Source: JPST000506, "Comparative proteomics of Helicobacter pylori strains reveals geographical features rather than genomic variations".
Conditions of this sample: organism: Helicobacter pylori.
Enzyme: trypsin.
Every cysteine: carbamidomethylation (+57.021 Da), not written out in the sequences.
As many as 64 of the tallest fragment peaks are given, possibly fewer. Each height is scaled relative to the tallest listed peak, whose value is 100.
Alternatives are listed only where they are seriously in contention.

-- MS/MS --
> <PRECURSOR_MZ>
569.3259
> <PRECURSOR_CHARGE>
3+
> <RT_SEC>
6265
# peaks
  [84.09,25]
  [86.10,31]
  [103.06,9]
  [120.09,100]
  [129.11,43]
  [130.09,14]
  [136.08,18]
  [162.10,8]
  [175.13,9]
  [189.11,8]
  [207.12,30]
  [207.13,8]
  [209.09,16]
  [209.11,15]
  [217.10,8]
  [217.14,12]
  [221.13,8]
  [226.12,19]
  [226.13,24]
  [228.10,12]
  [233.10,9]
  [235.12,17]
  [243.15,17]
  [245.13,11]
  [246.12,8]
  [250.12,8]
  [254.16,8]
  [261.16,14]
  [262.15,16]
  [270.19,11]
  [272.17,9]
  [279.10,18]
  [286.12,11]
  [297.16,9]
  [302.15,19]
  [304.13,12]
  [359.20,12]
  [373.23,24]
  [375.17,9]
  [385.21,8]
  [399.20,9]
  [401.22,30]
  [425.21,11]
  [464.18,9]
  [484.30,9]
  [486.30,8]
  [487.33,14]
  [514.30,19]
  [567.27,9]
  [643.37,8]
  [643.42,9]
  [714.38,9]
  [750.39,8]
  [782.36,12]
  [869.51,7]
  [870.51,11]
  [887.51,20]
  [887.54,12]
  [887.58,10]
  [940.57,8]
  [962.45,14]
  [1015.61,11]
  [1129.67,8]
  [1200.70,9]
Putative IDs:
  FSSALANKPFGVLLNK (prob. 99%)
Modified residues: none; Formula: C80H128N20O21; Precursor error: -0.2 ppm; Share of listed intensity explained: 38%; Bond coverage: 8 of 15; Source protein: GTPase Obg (obg, O25074); Position in protein: 265-280; Taxon: Helicobacter pylori; Measured neutral mass: 1704.956 Da
Labelled peaks: 120.09 a1 | 207.12 a2 | 217.10 b2-H2O | 235.12 b2 | 261.16 y2 | 270.19 int. GVL | 302.15 int. PFG | 304.13 b3-H2O | 359.20 int. SSAL | 373.23 int. KPF | 375.17 b4-H2O | 401.22 b8-H2O²⁺ | 487.33 y4 | 643.42 y6 | 870.51 y8-NH3 | 887.54 y8 | 1015.61 y9 | 1129.67 y10 | 1200.70 y11